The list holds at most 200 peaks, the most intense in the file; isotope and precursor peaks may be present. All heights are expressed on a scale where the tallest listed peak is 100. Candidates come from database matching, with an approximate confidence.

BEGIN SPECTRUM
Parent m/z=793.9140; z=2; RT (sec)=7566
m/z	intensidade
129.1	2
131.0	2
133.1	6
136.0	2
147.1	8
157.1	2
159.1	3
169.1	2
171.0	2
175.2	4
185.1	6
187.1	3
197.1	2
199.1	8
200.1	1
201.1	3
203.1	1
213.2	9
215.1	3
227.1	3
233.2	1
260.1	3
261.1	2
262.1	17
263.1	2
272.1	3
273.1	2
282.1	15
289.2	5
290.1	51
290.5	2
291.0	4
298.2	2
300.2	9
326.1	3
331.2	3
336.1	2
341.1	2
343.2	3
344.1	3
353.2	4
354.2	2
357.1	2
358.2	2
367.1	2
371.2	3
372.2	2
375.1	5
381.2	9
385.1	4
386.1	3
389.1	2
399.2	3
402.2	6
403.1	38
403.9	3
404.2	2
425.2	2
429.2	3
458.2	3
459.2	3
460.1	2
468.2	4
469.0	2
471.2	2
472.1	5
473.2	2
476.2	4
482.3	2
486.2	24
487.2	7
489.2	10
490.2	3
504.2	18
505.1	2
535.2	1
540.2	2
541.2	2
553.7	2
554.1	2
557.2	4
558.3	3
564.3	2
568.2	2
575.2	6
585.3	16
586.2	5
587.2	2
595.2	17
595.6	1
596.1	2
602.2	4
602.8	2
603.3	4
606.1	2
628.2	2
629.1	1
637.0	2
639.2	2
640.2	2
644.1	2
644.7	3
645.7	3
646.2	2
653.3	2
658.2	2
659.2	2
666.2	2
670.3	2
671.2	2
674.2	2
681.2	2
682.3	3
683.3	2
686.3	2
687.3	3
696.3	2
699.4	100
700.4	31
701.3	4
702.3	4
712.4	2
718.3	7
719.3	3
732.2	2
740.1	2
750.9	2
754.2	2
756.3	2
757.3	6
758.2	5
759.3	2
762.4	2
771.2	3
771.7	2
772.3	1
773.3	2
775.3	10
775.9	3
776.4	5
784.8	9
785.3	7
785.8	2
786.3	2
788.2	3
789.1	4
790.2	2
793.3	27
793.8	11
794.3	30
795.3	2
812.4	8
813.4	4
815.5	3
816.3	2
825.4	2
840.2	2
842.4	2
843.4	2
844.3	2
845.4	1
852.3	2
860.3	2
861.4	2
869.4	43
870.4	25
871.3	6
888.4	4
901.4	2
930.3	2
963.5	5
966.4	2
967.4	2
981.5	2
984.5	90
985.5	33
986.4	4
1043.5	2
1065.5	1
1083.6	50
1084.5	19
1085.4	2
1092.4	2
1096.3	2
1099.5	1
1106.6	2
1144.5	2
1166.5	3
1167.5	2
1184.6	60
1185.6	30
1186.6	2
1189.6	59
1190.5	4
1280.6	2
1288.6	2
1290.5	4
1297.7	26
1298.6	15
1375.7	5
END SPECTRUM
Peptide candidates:
* C[Carbamidomethyl]ELTVDGLPLSLNR [confident, 99%]
Explained intensity: 51%; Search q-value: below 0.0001; Source protein: Dead end protein homolog 1 (Dnd1, Q6VY05); Protein's organism: Mus musculus; Neutral mass: 1585.813 Da; Residues whose order the peaks leave open: C1-E2, P9-L10
Assigned peaks:
133.1,a1
175.2,y1
262.1,a2
289.2,y2
290.1,b2
375.1,a3
402.2,y3
403.1,b3
476.2,a4
486.2,b4-H2O
487.2,b4-H2O 13C
489.2,y4
490.2,y4 13C
504.2,b4
505.1,b4 13C
575.2,a5
585.3,b5-H2O or y5-NH3
603.3,b5
699.4,y6
700.4,y6 13C
718.3,b6
719.3,b6 13C
757.3,b7-H2O
775.3,b7
784.8,parent-H2O++
812.4,y7
813.4,y7 13C
869.4,y8
888.4,b8
984.5,y9
1083.6,y10
1084.5,y10 13C
1184.6,y11
1297.7,y12

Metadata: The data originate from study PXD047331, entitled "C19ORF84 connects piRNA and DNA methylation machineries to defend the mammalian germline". The analysed material came from Mus musculus. The peptides come from proteins digested with trypsin. The instrument was Orbitrap Fusion Lumos, and the fragmentation method was HCD. Expect fragment mass errors of up to 0.5 m/z.